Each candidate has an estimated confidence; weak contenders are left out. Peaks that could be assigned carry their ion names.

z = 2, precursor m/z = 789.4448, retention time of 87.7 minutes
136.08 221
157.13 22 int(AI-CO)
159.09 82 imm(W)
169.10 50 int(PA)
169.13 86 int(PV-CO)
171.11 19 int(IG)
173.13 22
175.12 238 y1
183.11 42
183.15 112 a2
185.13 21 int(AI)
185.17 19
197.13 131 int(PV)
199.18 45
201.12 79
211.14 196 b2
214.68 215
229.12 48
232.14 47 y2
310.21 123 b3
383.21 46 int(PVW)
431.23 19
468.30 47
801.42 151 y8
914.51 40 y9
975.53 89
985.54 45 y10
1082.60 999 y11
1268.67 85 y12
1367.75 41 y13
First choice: LPVWPAIGQALAEGR - 0.99
PTMs: none
Molecular formula: C73H116N20O19
Share of listed intensity explained: 75%
Measured neutral mass: 1576.875 Da
Residues whose order the peaks leave open: L1-P2, G8-E13

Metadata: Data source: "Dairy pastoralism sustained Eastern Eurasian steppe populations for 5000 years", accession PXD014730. Ancient dental calculus from individuals at archaeological sites in the Eastern Eurasian steppe was analysed by shotgun proteomics to detect dietary milk proteins. The aim was to date the onset of ruminant and horse dairying across about 5000 years. Sample details: organism: Homo sapiens (ancient); material: dental calculus; extract: demineralized, SP3 protein extraction. Digestion was done with trypsin. The instrument used was Q Exactive.